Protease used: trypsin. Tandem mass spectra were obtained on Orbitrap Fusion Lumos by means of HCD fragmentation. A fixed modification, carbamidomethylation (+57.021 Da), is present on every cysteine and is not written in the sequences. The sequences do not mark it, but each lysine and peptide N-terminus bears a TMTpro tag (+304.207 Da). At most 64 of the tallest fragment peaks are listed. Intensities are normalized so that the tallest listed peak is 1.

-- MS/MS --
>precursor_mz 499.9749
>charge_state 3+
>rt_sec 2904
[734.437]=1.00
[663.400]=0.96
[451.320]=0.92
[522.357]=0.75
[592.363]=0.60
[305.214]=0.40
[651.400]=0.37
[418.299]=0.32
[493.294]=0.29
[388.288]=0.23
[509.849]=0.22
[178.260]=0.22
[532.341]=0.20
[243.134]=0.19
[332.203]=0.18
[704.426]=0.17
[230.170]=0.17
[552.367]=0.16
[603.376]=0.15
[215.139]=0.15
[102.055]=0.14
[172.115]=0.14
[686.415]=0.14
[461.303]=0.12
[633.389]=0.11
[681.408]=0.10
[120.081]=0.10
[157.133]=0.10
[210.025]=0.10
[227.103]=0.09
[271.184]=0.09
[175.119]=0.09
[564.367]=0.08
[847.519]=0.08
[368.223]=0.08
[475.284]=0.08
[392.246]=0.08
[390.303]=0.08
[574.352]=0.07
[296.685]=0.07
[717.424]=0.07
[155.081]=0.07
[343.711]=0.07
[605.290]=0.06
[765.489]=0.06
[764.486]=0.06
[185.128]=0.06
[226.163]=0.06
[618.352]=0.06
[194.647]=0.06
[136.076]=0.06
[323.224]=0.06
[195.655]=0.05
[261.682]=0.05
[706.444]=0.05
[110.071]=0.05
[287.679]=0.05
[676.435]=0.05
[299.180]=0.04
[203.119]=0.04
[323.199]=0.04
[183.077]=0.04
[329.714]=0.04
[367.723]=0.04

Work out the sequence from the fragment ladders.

The precursor ion at m/z 499.9749 carries charge 3+, so its neutral mass is 1496.903 Da.

y ladder as read from the C-terminus, with water plus a proton (19.018) as the base:
y1 451.320: +432.302 = K(+304.21)
y2 522.357: +71.037 = A
y3 651.400: +129.043 = E
y4 764.486: +113.086 = L/I
From the final y ion to the whole peptide (MH+): 733.42 = a gap that this step does not resolve

b series (read from the N-terminus; start 1.007, a proton):
b1 392.246: +391.239 = S with the terminal +304.21
b2 493.294: +101.048 = T
b3 592.363: +99.069 = V
b4 663.400: +71.037 = A
b5 734.437: +71.037 = A
b6 847.519: +113.082 = L/I
Spacing between the final b ion and MH+ minus water: 632.38 = a gap that this step does not resolve

The peptide assignment is STVAALEAK, for which the calculated mass is 1496.906 Da. The masses do not tell L from I, so that choice is not read from the ladders.

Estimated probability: 99%
Marked peaks: E immonium = 102.055, int. AL-CO = 157.133, int. AL = 185.128, int. LE-CO = 215.139, y1++ = 226.163, int. LE = 243.134, y2++ = 261.682, tag ion = 305.214, b1 = 392.246, y1 = 451.320, b2-H2O = 475.284, b2 = 493.294, y2 = 522.357, a3 = 564.367, b3-H2O = 574.352, b3 = 592.363, y3-H2O = 633.389, y3 = 651.400, b4 = 663.400, a5 = 706.444, b5 = 734.437, y4 = 764.486, b6 = 847.519